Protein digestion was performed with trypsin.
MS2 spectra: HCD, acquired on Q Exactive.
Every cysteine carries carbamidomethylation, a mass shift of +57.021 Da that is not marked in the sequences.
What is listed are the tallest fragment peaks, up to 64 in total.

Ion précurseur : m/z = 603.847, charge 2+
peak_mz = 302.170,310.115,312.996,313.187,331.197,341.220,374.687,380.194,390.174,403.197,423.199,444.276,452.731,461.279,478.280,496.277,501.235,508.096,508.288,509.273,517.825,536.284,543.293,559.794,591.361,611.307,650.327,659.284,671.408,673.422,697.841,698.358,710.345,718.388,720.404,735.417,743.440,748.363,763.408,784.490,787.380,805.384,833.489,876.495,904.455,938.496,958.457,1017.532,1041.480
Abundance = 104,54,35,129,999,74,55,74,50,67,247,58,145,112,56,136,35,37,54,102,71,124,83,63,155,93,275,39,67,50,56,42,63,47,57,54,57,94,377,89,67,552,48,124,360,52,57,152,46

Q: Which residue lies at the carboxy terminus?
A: The residue is lysine (K).

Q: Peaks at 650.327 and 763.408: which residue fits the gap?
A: Subtraction gives 113.081, which matches the residue mass of leucine or isoleucine (L/I) (113.084).

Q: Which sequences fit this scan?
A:
1) [Carbamyl]-ELHINLIPSK, probability 85%

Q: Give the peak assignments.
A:
* 313.187 = y3-H2O
* 331.197 = y3
* 341.220 = int(INL)
* 423.199 = b3
* 444.276 = y4
* 461.279 = y8 2+
* 478.280 = int(LHIN)
* 508.288 = a4
* 517.825 = y9 2+
* 536.284 = b4
* 650.327 = b5
* 671.408 = y6
* 735.417 = a6
* 763.408 = b6
* 784.490 = y7
* 876.495 = b7